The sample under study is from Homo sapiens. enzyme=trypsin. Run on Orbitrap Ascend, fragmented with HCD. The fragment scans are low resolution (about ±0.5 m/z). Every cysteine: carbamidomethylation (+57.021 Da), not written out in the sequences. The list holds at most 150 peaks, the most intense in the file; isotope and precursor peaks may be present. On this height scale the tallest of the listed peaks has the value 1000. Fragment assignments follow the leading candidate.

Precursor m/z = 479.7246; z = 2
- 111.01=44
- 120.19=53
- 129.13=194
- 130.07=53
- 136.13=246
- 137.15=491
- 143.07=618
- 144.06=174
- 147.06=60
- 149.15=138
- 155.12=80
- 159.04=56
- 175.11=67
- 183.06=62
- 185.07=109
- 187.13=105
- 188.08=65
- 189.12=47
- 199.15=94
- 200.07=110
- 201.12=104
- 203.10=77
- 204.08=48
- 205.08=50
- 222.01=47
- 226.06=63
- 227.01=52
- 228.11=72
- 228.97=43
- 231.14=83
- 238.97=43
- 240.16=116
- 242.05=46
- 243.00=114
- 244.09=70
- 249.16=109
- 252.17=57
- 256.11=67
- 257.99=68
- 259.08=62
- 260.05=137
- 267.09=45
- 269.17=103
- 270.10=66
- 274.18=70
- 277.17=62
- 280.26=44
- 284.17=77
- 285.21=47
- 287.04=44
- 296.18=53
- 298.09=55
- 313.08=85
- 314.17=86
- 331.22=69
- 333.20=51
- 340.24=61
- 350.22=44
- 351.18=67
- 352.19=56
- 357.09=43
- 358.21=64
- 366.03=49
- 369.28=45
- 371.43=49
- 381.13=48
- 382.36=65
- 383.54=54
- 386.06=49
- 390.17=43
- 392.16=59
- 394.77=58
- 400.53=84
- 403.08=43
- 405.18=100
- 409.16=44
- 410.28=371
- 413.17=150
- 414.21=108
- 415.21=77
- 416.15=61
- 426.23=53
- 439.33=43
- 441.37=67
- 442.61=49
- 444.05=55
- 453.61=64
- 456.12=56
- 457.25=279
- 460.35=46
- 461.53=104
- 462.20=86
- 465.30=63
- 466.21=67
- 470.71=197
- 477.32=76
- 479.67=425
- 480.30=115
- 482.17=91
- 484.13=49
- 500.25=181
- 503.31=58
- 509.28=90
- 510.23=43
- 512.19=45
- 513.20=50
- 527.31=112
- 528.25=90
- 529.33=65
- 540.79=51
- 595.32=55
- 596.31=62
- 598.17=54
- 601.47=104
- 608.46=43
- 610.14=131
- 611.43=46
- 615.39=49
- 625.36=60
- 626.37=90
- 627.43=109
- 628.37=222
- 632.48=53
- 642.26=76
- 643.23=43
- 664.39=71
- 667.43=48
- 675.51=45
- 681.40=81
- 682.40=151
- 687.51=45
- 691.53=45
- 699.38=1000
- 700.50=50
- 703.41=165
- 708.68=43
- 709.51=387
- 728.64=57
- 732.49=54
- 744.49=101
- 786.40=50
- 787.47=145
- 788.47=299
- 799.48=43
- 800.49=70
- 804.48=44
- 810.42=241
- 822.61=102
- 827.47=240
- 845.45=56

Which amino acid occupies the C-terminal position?
Residue: arginine (R).

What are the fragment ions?
185.07 y1 +R[+10.0083], 500.25 y3 +WE, 628.37 y4 +Q, 699.38 y5 +A, 827.47 y6 +Q, 260.05 b2 +MQ, 331.22 b3 +A, 296.18 y2-18, 681.40 y5-18, 810.42 y6-17, 313.08 b3-18, 314.17 y2 or b3-17, 470.71 parent-18^2, 159.04 imm W, 700.50 y5 iso1

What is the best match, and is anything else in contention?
{"MQAQWER[+10.0083]": 0.99}

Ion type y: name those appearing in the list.
y1, y3, y4, y5 and y6.

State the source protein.
Scaffold attachment factor B1 (SAFB, Q15424), residues 633 to 639.

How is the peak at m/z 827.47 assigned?
m/z 827.47 is due to y6, that is, the last 6 residues (QAQWER), charge 1+.